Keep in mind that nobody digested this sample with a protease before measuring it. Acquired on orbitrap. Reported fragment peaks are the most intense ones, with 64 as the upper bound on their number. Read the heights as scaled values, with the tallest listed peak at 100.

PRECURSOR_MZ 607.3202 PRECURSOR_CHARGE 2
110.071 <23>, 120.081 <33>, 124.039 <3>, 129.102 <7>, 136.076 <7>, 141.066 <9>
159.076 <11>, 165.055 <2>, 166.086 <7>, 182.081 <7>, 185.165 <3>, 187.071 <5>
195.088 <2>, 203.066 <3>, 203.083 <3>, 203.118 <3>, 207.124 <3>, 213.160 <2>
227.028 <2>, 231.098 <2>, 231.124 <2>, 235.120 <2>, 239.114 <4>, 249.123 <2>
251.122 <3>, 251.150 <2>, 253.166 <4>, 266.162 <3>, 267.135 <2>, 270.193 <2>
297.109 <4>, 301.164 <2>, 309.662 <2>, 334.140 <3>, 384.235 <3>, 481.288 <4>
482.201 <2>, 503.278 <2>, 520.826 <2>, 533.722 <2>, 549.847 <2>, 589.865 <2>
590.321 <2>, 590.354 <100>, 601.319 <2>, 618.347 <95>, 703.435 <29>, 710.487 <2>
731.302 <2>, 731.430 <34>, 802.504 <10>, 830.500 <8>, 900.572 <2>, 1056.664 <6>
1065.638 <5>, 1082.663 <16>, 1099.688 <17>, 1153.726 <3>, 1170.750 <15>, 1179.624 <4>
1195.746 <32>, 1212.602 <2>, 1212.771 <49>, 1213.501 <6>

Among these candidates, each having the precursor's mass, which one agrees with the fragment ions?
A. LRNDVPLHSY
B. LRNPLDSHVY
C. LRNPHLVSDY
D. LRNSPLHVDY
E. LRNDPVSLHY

Select C (LRNPHLVSDY).

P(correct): 0.99
Peak labels:
m/z 182.081: y1
m/z 297.109: y2
m/z 270.193: b2
m/z 384.235: b3
m/z 481.288: b4
m/z 618.347: b5
m/z 731.430: b6
m/z 830.500: b7
m/z 253.166: b2-NH3
m/z 601.319: b5-NH3
m/z 301.164: b5-NH3^2
m/z 590.354: a5
m/z 703.435: a6
m/z 802.504: a7
m/z 110.071: imm H
m/z 136.076: imm Y